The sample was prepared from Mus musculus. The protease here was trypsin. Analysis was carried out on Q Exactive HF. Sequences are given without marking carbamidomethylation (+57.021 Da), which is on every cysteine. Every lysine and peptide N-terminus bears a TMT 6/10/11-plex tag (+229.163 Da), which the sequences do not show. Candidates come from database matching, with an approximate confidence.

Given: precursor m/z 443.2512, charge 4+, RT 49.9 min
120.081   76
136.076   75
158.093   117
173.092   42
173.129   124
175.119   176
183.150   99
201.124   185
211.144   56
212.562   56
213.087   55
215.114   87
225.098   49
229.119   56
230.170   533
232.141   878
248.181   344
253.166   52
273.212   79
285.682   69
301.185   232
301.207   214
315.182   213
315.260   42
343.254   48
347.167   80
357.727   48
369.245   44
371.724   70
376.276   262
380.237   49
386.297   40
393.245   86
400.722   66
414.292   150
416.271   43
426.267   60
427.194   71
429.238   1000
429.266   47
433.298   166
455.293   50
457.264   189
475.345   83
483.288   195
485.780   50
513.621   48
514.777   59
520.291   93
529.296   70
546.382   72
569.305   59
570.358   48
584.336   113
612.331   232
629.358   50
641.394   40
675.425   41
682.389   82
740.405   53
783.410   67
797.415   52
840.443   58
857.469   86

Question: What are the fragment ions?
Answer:
y1: 175.119
y2: 232.141
y3: 347.167
y7(2+): 400.722
y8(2+): 457.264
y9(2+): 514.777
b4: 629.358
b4(2+): 315.182
b5(2+): 371.724
b6: 857.469
b6(2+): 429.238
b7(2+): 485.780
b8(2+): 529.296
b12(3+): 513.621
y1-NH3: 158.093
y2-NH3: 215.114
y4-NH3: 427.194
y7-NH3: 783.410
b2-NH3: 426.267
b3-NH3: 483.288
b4-NH3: 612.331
b6-NH3: 840.443
b8-H2O(2+): 520.291
int. IS-CO: 173.129
int. IS: 201.124
int. PD: 213.087
int. LD: 229.119
intact tag: 230.170

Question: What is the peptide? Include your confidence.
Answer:
  RGGELDISLRPDGR (0.99)

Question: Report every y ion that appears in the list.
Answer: y1, y2, y3, y7, y8 and y9.

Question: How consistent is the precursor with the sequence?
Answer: Using the theoretical m/z of 443.2509, one obtains an error of +0.6 ppm.

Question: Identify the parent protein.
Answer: Phenazine biosynthesis-like domain-containing protein 1 (Pbld1, Q9DCG6), residues 258 to 271.

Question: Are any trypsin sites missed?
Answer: missed=1; after R1.